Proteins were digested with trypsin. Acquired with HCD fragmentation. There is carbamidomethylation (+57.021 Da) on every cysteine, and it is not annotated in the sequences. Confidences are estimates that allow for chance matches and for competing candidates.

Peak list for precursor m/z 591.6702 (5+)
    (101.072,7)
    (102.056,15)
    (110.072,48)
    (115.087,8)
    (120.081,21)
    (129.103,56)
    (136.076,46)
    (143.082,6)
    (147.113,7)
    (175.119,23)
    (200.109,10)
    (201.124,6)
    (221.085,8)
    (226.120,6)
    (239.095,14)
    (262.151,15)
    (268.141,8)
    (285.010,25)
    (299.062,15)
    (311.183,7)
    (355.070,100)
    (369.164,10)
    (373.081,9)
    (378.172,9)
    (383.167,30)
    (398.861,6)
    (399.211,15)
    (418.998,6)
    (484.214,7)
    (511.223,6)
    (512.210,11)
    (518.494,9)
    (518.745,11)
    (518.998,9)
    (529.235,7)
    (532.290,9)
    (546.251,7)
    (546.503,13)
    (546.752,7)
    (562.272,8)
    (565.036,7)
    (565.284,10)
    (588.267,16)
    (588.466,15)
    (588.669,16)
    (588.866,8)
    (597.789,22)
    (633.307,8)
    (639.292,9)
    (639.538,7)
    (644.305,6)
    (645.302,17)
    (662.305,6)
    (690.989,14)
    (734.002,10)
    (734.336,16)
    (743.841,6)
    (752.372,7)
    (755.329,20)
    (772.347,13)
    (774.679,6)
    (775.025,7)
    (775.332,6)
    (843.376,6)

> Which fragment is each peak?
175.119 [y1 +R], 262.151 [y2 +S], 399.211 [y3 +H], 200.109 [y3(2+)], 562.272 [y4 +Y], 633.307 [y5 +A], 597.789 [y9(2+)], 398.861 [y9(3+)], 662.305 [y10(2+) +E], 743.841 [y11(2+) +Y], 645.302 [y15(3+)], 690.989 [y16(3+) +H], 734.002 [y17(3+) +E], 772.347 [y18(3+) +D], 268.141 [b2 +[-17.0265]-QR], 383.167 [b3 +D], 512.210 [b4 +E], 755.329 [b6 +KD], 378.172 [b6(2+)], 511.223 [b8(2+) +EH], 774.679 [b18(3+)], 369.164 [b6-18(2+)], 644.305 [b11-18(2+)], 484.214 [a4], 588.267 [prec-17(5+)], 101.072 [Imm-Q], 102.056 [Imm-E], 110.072 [Imm-H], 120.081 [Imm-F], 136.076 [Imm-Y], 588.466 [prec-17(5+) iso1], 588.669 [prec-17(5+) iso2], 588.866 [prec-17(5+) iso3], 734.336 [y17(3+) iso1]

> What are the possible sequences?
[-17.0265]-QRDEKDEHGRAYYEFREEAYHSR (99%)

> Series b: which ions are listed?
b2, b3, b4, b6, b8 and b18.

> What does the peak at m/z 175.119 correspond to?
The peak at m/z 175.119 comes from y1, that is, the last residue (R), charge 1+.